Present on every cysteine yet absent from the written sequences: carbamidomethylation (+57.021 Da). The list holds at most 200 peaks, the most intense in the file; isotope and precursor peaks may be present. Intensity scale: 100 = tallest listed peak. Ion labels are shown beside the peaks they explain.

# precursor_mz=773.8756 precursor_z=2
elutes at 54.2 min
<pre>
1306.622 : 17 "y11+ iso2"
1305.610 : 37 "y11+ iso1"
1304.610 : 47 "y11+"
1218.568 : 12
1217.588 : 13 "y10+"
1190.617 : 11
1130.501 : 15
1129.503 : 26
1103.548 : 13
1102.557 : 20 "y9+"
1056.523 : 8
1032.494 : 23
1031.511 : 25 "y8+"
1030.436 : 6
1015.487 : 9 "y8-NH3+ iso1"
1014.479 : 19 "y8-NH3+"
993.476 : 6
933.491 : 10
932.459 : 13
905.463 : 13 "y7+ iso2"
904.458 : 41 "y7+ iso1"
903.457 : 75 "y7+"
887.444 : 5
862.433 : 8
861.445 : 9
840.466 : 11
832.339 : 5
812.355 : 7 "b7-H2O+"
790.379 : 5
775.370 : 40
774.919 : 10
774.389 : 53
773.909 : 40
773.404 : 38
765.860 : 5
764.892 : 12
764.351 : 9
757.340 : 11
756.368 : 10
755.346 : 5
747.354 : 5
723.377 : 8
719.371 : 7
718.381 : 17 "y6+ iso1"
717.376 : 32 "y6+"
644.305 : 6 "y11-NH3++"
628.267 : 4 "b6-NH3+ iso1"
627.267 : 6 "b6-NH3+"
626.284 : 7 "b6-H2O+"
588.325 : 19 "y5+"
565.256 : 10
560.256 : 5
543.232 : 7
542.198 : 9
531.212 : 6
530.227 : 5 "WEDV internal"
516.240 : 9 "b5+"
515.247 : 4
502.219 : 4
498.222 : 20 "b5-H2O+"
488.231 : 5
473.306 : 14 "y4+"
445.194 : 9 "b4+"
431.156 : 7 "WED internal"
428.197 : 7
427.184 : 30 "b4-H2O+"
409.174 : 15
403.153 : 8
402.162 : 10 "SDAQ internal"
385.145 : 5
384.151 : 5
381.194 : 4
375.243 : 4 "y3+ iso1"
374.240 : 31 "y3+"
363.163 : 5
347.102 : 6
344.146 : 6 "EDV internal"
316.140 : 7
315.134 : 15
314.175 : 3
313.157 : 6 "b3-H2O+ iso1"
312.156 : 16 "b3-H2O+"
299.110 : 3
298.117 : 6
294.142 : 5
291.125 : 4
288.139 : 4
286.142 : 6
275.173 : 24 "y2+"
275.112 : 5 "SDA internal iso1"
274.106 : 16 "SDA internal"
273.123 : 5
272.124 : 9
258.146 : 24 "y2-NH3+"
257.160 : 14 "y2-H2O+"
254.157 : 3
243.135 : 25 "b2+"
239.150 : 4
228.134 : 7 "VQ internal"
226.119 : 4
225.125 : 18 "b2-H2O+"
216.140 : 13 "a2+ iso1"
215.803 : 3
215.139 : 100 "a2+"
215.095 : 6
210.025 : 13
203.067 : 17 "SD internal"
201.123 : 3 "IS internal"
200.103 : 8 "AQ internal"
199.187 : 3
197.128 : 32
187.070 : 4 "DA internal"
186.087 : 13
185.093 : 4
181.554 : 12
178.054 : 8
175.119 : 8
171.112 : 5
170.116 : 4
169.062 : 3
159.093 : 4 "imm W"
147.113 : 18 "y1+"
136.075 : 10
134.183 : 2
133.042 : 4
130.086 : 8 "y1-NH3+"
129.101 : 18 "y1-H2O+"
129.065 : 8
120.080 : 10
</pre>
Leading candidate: EISDAQWEDVVQK
Certainty: 99%
Not ruled out: nothing close
Formula: C67H103N17O25
Calculated mass: 1545.7311 Da
Explained intensity: 54%
Cleavages seen: 11 of 12
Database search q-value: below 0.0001
From protein: Male-enhanced antigen 1 (MEA1, Q16626)
Residues: 161-173
Taxon: Homo sapiens
Measured neutral mass: 1545.737 Da
Order not shown by the fragments: E1-I2

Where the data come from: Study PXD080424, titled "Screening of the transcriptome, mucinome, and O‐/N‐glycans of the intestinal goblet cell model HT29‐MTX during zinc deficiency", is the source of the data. Biological source: Homo sapiens. The protease here was trypsin. Instrument: Orbitrap Eclipse (fragmentation by HCD).